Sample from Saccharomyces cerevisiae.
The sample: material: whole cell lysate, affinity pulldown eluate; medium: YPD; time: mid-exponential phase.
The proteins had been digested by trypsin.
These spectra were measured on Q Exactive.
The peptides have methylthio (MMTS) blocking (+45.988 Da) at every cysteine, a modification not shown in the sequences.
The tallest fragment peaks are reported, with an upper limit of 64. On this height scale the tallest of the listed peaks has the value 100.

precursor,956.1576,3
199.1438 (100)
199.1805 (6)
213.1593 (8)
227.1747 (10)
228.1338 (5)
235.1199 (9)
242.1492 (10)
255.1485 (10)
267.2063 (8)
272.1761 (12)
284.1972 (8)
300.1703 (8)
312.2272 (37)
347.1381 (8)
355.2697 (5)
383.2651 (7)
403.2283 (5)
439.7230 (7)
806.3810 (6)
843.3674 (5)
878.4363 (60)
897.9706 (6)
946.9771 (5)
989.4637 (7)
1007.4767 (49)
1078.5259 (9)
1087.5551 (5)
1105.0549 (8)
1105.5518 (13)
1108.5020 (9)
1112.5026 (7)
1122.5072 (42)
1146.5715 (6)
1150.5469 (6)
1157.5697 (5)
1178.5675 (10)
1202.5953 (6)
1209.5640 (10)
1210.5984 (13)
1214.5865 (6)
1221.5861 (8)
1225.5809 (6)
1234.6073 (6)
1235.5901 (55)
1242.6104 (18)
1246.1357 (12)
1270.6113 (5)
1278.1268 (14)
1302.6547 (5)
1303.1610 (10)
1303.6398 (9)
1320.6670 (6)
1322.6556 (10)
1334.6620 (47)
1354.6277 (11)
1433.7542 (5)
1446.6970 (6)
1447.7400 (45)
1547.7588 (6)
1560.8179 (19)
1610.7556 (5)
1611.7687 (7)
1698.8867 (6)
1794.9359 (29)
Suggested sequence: VVIAGAM[Oxidation]WNNPHLLVLDEPTNYLDR [very high]
Monoisotopic mass: 2865.4483 Da | Explained intensity: 73% | Protein's organism: Saccharomyces cerevisiae | Neutral mass: 2865.451 Da | Order not fixed by the main ion series: G5-A6, W8-N10, P11-H12, P19-Y22, L23-R25
Fragment assignments:
199.14 → b2
199.18 → int LL-CO
213.16 → int VI
227.17 → int LL
235.12 → int PH
242.15 → int IAG
284.20 → int VIA
312.23 → b3
347.14 → int AGAM[Oxidation]
355.27 → a4
383.27 → b4
403.23 → y3
439.72 → y7²⁺
878.44 → y7
897.97 → y15²⁺
989.46 → y8-H2O
1007.48 → y8
1105.05 → y18²⁺
1105.55 → y18²⁺ 13C
1122.51 → y9
1146.57 → y19-CH4SO²⁺
1178.57 → y19²⁺
1210.60 → y21-CH4SO²⁺
1235.59 → y10
1242.61 → y21²⁺
1278.13 → y22²⁺
1334.66 → y11
1447.74 → y12
1560.82 → y13
1794.94 → y15